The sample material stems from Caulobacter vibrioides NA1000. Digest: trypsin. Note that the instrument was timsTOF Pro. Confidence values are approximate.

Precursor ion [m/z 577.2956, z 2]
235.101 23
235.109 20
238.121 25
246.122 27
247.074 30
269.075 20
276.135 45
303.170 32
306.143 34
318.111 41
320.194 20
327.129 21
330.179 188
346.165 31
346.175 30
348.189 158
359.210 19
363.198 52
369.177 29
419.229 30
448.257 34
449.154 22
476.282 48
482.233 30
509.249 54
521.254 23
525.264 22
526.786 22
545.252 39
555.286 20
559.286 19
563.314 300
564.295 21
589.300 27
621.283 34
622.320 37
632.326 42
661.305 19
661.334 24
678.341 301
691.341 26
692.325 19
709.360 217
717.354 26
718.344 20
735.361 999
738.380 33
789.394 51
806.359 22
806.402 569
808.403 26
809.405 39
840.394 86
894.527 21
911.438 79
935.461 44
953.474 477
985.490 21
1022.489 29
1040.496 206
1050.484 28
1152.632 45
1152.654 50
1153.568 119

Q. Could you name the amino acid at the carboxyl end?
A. R = arginine.

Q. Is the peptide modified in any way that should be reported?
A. Reportable modification: yes; deamidation on N6.

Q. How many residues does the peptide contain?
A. Residue count: 11.

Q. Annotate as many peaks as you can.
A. 363.198 -> y3 +TSR, 476.282 -> y4 +L, 563.314 -> y5 +S, 678.341 -> y6 +N[+0.9840], 735.361 -> y7 +G, 806.402 -> y8 +A, 953.474 -> y9 +F, 1040.496 -> y10 +S, 348.189 -> b3 +ISF, 419.229 -> b4 +A, 346.175 -> y3-NH3, 661.305 -> y6-NH3, 717.354 -> y7-H2O, 718.344 -> y7-NH3, 935.461 -> y9-H2O, 1022.489 -> y10-H2O, 330.179 -> b3-H2O, 320.194 -> a3, 235.109 -> SF internal, 276.135 -> FAG internal, 306.143 -> SFA internal

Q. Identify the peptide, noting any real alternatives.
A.
1) ISFAGN[+0.9840]SLTSR [98%]

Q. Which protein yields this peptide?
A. DUF4136 domain-containing protein (CCNA_00124, A0A0H3C597), residues 52 to 62.

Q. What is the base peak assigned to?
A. Assignment for m/z 735.361: y7, i.e. the last 7 residues (GNSLTSR), charge 1+.